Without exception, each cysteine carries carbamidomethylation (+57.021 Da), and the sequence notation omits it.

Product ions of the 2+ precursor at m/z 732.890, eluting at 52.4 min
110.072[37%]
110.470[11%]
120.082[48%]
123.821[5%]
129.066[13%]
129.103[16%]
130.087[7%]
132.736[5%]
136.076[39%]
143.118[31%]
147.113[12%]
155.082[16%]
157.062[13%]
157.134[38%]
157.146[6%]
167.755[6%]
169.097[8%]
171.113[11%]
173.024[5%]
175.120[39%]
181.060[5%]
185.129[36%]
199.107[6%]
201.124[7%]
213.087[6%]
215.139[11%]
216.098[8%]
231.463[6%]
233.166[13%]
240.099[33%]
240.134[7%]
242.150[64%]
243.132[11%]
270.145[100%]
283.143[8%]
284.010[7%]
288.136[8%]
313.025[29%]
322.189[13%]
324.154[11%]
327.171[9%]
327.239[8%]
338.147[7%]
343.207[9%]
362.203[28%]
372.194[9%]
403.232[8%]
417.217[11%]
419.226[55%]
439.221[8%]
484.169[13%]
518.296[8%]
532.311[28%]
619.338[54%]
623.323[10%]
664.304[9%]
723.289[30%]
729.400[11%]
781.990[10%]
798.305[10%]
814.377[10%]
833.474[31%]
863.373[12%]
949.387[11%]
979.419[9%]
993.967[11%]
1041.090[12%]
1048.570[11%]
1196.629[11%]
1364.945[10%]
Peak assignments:
y1 +K 147.113
y3 +SQ 362.203
y4 +G 419.226
y5 +L 532.311
y6 +S 619.338
y8 +TL 833.474
y10 +SQ 1048.570
b1 +(ac)-N 157.062
b2 +L 270.145
b3 +F 417.217
y1-H2O 129.103
y1-NH3 130.087
a1 129.066
a2 242.150
imm F 120.082
Best match: (ac)-NLFSQTLSLGSQK, 99%
Theoretical neutral mass: 1463.7620 Da; Intensity explained: 40%; Bonds covered: 9 of 12; From protein: NAD-dependent protein deacetylase sirtuin-2 (SIRT2, Q8IXJ6); Protein positions: 43-55; Observed mass: 1463.765 Da; Residues the ladder does not order: S4-Q5, T6-L7, S11-Q12

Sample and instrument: The sample material stems from Homo sapiens. Enzymatic digestion was performed using trypsin. The fragmentation method was HCD.